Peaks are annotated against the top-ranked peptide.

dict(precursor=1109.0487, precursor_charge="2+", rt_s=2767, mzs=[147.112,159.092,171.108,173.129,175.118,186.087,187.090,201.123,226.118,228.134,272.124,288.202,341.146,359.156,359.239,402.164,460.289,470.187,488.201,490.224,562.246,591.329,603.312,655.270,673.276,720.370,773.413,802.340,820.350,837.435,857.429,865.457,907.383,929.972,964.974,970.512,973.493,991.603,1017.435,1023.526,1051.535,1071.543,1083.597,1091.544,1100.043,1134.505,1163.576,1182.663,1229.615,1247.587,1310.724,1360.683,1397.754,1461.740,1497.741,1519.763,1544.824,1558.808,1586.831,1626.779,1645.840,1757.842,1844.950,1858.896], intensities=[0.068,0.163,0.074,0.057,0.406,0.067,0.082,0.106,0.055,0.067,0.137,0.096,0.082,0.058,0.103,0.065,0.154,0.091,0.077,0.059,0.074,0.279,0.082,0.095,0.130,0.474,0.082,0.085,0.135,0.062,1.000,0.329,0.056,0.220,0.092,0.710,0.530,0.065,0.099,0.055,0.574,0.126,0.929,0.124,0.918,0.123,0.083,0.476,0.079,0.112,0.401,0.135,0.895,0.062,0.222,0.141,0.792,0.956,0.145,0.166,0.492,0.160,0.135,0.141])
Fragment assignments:
mz,ion
175.12,y1
288.20,y2
359.24,y3
460.29,y4
591.33,y5
720.37,y6
857.43,y7
970.51,y8
1083.60,y9
1182.66,y10
1310.72,y11
1397.75,y12
1544.82,y13
865.46,y15²⁺
929.97,y16²⁺
973.49,y17²⁺
1051.54,y19²⁺
272.12,b3
359.16,b4
488.20,b5
673.28,b7
820.35,b8
907.38,b9
1134.51,b11
1247.59,b12
1360.68,b13
1497.74,b14
1626.78,b15
964.97,y17-NH3²⁺
341.15,b4-H2O
470.19,b5-H2O
655.27,b7-H2O
802.34,b8-H2O
1017.44,b10-H2O
1100.04,precursor-H2O²⁺
186.09,internal GQ
228.13,internal QV
402.16,internal SEGQ
What it could be:
  DGVSEGQFSQVLLHEMTAIR (0.99)
Modified residues: none | Elemental formula: C95H153N27O32S | Calculated monoisotopic mass: 2216.0896 Da | Bond coverage: 17 of 19 | Precursor neutral mass: 2216.083 Da | Order not shown by the fragments: G2-V3, G6-Q7

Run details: Species sampled: Arabidopsis thaliana. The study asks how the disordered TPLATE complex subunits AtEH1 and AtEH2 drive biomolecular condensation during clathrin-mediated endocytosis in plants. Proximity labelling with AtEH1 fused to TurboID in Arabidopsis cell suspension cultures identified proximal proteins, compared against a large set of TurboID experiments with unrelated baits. Enzymatic digestion was performed using trypsin. The instrument in this experiment was Q Exactive.